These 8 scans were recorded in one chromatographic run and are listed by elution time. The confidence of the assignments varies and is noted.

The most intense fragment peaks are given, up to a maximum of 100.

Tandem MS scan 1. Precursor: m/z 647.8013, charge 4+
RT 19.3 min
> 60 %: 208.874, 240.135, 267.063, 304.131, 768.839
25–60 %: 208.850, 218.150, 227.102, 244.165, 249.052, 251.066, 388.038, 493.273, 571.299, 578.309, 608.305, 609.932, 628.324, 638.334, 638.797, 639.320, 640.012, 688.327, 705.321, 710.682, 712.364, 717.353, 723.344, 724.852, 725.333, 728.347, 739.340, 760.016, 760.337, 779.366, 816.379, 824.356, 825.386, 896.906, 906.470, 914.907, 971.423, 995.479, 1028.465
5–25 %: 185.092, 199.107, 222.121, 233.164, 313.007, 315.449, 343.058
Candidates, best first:
1. EKQFLNYQQEHM[+15.9949]GSKDDFQAK as its M+1 isotope	85%
Calculated mass: 2586.1809 Da
Residues whose order the peaks leave open: E1-L5, Y7-Q8, Q9-M12, G13-D16, F18-Q19, A20-K21
Fragment assignments:
y2 +AK: 218.150
y4 +FQ: 493.273
y5 +D: 608.305
y9: 995.479
y13^2: 768.839
y15^3 +YQ: 609.932
y16^2 +N: 971.423
y6-18: 705.321
y13-17^2: 760.337
y14-17^2: 824.356
b2-18: 240.135
b3-17^2: 185.092

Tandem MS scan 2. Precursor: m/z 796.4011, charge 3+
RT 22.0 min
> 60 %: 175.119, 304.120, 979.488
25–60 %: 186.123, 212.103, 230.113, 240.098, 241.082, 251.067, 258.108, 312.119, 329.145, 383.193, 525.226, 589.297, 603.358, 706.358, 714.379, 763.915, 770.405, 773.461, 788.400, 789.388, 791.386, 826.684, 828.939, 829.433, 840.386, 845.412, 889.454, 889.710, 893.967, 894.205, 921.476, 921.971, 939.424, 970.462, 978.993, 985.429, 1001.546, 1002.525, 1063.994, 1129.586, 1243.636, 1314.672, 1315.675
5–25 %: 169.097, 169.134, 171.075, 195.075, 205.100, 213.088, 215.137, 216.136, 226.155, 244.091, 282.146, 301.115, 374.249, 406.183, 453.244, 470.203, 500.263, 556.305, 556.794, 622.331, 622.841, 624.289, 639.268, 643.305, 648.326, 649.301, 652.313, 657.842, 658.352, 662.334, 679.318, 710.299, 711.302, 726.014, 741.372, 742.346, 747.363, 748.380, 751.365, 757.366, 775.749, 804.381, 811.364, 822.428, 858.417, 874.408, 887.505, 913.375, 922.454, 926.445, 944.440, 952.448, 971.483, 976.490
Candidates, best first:
1. QEAVDNATQLANQNNGLTQAKR as its M+3 isotope	60%
2. QEAVDNATQ[+0.9840]LANQNNGLTQAKR as its M+2 isotope	35%
Fragment assignments, assuming the first:
y1 +R: 175.119
y3 +AK: 374.249
y5 +TQ: 603.358
y7 +GL: 773.461
y8 +N: 887.505
y9 +N: 1001.546
y10 +Q: 1129.586
y11 +N: 1243.636
y11^2: 622.331
y12 +A: 1314.672
y12^2: 657.842
y13^2 +L: 714.379
y15^2 +TQ: 828.939
y17^2 +NA: 921.476
y18^2 +D: 978.993
b2 +QE: 258.108
b3 +A: 329.145
y10-18^2: 556.305
y10-17^2: 556.794
b2-18: 240.098
b2-17: 241.082
b3-17: 312.119
b5-18: 525.226
b6-18: 639.268
b7-18: 710.299
b7-17: 711.302
b8-18: 811.364
b9-18: 939.424
a2: 230.113
p-18^3: 789.388
internal DNA: 301.115
y17^2 iso1: 921.971
y18^2 iso1: 979.488
y12 iso1: 1315.675

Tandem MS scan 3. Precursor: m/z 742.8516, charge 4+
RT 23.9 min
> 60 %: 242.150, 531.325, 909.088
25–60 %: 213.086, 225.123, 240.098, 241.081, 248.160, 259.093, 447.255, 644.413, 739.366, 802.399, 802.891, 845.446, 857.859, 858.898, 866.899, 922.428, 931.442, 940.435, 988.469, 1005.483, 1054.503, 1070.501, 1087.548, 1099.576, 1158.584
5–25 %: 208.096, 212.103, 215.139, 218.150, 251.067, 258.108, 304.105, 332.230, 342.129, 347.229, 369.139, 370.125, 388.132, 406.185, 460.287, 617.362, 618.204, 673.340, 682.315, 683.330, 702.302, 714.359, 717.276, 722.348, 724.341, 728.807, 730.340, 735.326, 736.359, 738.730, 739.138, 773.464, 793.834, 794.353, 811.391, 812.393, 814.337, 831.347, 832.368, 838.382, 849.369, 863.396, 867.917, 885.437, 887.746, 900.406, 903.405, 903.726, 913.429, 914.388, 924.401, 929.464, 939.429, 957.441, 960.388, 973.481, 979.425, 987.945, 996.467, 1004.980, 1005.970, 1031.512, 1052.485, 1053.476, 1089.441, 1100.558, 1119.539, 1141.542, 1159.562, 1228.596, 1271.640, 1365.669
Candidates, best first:
1. IQPDEM[+15.9949]EVEEEKQHEGIQQYYVTK as its M+2 isotope	70%
Fragment assignments:
y2 +TK: 248.160
y3 +V: 347.229
y7: 929.464
y9 +GI: 1099.576
y11 +HE: 1365.669
y11^2: 683.330
y16^2: 1004.980
y17^2 +V: 1054.503
y20^3 +EM[+15.9949]E: 838.382
y22^3 +PD: 909.088
b2 +IQ: 242.150
y13-18^2: 802.399
y15-18^2: 931.442
y16-17^2: 996.467
b2-17: 225.123
b12-17^2: 728.807
internal PDE: 342.129
internal EEE-18: 370.125
internal EEE: 388.132
internal PDEM[+15.9949]E: 618.204
internal PDEM[+15.9949]EV: 717.276
y16^2 iso1: 1005.483

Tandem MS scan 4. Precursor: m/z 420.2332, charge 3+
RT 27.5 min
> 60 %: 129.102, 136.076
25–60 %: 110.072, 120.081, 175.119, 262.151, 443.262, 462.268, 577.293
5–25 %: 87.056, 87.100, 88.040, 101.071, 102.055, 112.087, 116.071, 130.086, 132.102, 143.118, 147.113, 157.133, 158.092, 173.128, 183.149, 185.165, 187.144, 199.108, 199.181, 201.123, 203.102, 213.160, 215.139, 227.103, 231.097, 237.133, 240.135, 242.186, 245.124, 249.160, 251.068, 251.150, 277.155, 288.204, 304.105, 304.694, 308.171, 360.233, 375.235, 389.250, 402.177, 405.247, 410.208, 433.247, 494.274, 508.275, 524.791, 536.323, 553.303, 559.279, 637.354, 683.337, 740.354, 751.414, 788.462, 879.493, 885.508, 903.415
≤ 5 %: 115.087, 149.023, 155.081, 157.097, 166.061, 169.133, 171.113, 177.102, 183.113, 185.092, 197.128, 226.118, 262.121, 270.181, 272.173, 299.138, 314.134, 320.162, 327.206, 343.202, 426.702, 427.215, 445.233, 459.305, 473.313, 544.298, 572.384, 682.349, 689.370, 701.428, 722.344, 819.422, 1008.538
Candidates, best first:
1. IKLYYDSLSR as its M+1 isotope	99%
Calculated mass: 1256.6765 Da
Residues whose order the peaks leave open: I1-K2
Fragment assignments:
y1 +R: 175.119
y2 +S: 262.151
y3 +L: 375.235
y4 +S: 462.268
y5 +D: 577.293
y6 +Y: 740.354
y7 +Y: 903.415
b2 +IK: 242.186
y1-17: 158.092
y2-17: 245.124
y4-17: 445.233
y5-18: 559.279
y6-18: 722.344
b3-18^2: 169.133
internal KLY: 405.247
immonium D: 88.040
immonium R-17: 112.087
immonium Y: 136.076

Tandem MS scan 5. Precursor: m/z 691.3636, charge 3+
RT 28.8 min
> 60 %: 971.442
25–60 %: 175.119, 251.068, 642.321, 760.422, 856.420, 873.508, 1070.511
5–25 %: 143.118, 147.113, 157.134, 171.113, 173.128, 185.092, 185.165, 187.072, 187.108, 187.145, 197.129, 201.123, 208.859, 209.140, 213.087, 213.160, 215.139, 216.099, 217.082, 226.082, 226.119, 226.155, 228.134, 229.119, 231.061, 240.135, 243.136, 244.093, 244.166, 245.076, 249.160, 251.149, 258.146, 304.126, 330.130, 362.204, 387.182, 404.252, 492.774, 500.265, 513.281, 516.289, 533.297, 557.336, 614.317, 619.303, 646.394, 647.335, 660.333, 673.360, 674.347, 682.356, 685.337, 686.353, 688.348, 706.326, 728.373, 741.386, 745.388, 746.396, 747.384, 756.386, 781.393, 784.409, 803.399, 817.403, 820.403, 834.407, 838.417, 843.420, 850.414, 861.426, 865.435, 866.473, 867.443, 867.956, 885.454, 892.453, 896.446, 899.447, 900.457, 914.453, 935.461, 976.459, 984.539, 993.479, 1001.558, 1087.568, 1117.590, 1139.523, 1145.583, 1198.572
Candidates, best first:
1. RLQDEVDDVQLNLEKEK as its M+1 isotope	99%
Calculated mass: 2070.0593 Da
Residues whose order the peaks leave open: R1-D4, N12-L13, K15-E16
Fragment assignments:
y1 +K: 147.113
y3 +KE: 404.252
y4 +E: 533.297
y6 +NL: 760.422
y7 +L: 873.508
y8 +Q: 1001.558
b4: 513.281
b5 +E: 642.321
b6 +V: 741.386
b7 +D: 856.420
b8 +D: 971.442
b9 +V: 1070.511
b10 +Q: 1198.572
b14^2: 834.407
y2-18: 258.146
y8-17: 984.539
y8-17^2: 492.774
y15-18^2: 892.453
b7-18: 838.417
b11-18^2: 647.335
internal VDD: 330.130

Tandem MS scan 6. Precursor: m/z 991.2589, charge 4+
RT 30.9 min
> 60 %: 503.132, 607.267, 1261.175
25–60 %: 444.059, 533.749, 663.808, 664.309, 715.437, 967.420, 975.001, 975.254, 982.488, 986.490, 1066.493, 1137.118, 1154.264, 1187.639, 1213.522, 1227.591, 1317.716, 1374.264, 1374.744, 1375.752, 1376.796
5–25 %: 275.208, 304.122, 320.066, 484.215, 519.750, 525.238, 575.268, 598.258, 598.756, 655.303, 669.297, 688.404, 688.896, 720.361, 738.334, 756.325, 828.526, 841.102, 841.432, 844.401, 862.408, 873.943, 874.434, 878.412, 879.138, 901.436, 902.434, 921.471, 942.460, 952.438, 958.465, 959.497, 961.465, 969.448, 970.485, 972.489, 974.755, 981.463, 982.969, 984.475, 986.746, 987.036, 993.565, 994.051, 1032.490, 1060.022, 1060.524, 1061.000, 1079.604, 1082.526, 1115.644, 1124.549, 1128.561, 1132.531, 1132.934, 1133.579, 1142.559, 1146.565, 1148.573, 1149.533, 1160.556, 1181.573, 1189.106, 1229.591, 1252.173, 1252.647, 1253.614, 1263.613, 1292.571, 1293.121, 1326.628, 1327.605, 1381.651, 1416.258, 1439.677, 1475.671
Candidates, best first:
1. NGDRPESPNVM[+15.9949]IIFTDGGTHKSSKPYSTVLPTLEKK as its M+2 isotope	90%
Calculated mass: 3959.0099 Da
Residues whose order the peaks leave open: N1-E6, P8-N9, G17-K24, P25-V29, P31-T32, L33-E34
Fragment assignments:
y2 +KK: 275.208
y6: 715.437
y7 +L: 828.526
y12^2: 688.404
y20^2: 1079.604
y21^2 +D: 1137.118
y22^2 +T: 1187.639
y23^2 +F: 1261.175
y23^3: 841.102
y24^2 +I: 1317.716
y25^2 +I: 1374.264
b6: 669.297
b7 +S: 756.325
b9 +PN: 967.420
b9^2: 484.215
b10 +V: 1066.493
b10^2: 533.749
b11 +M[+15.9949]: 1213.522
b11^2: 607.267
b12 +I: 1326.628
b12^2: 663.808
b13 +I: 1439.677
b13^2: 720.361
b15^2 +FT: 844.401
b24^2: 1293.121
b24^3: 862.408
b30^3: 1082.526
b32^3 +PT: 1148.573
y23-18^2: 1252.173
y23-17^2: 1252.647
b10-17^2: 525.238
b11-64: 1149.533
b11-18^2: 598.258
b11-17^2: 598.756
b12-17^2: 655.303
p-64^4: 974.755
p-17^4: 986.490
b12^2 iso1: 664.309
y23^3 iso1: 841.432
p-64^4 iso1: 975.001
p-64^4 iso2: 975.254
p-17^4 iso1: 986.746

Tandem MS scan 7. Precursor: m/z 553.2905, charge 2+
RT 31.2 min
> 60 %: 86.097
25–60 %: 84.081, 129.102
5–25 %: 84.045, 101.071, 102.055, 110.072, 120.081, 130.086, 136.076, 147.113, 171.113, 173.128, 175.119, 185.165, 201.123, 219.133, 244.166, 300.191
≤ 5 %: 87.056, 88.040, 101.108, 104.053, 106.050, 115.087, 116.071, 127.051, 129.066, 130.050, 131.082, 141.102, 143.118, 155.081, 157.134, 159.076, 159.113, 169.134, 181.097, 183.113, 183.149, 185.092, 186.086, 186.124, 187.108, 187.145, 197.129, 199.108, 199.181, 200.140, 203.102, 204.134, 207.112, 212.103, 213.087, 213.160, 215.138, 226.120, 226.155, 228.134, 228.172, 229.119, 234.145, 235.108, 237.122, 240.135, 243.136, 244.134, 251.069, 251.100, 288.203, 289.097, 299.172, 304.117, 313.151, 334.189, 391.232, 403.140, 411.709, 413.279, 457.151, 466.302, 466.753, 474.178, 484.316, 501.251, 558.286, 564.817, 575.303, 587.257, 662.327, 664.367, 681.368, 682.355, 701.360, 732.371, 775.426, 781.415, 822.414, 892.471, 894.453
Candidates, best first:
1. TVVIANCGQLS as its M+1 isotope	80%
Fragment assignments:
y1 +S: 106.050
y2 +L: 219.133
b2 +TV: 201.123
b3 +V: 300.191
b4 +I: 413.279
b5 +A: 484.316
b7 +NC: 701.360
y1-18: 88.040
b2-18: 183.113
b5-18: 466.302
a2: 173.128
internal ANC: 289.097
internal IAN: 299.172
internal NCGQ: 403.140
immonium Q-17: 84.045
immonium L/I: 86.097
immonium N: 87.056
immonium Q: 101.071

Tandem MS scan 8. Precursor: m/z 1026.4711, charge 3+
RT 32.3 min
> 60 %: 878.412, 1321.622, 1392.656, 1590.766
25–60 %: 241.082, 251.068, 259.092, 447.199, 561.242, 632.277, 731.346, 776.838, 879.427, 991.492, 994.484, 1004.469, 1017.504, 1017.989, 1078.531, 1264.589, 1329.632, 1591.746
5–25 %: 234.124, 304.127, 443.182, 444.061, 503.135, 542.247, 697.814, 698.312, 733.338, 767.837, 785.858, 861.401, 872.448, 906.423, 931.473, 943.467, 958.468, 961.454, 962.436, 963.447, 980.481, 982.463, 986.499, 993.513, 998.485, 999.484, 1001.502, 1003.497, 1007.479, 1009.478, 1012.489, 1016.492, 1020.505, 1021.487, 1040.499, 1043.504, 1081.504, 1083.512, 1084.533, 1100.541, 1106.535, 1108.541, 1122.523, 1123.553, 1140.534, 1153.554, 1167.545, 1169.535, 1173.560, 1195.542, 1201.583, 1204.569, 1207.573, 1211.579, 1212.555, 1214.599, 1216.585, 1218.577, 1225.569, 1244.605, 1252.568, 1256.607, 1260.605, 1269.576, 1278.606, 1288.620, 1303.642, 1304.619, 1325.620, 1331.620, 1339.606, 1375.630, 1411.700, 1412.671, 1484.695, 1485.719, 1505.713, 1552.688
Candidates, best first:
1. AAAN[+0.9840]GM[+15.9949]ASKGEYTGSASIAGGESLFVANHQY as its M+1 isotope	80%
2. AAANGM[+15.9949]ASKGEYTGSASIAGGESLFVANHQY as its M+2 isotope	10%
Fragment assignments, assuming the first:
y3 +HQY: 447.199
y4 +N: 561.242
y5 +A: 632.277
y6 +V: 731.346
y7 +F: 878.412
y8 +L: 991.492
y9 +S: 1078.531
y10 +E: 1207.573
y11 +G: 1264.589
y12 +G: 1321.622
y13 +A: 1392.656
y14 +I: 1505.713
y7-17: 861.401
y13-17: 1375.630

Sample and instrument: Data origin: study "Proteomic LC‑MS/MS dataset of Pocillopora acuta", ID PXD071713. Taxonomy: Pocillopora acuta. Sample details: material: whole larvae (pool of 10); time: planula larva. Proteins were digested with trypsin. Fragment spectra were generated by HCD and measured on Q Exactive HF.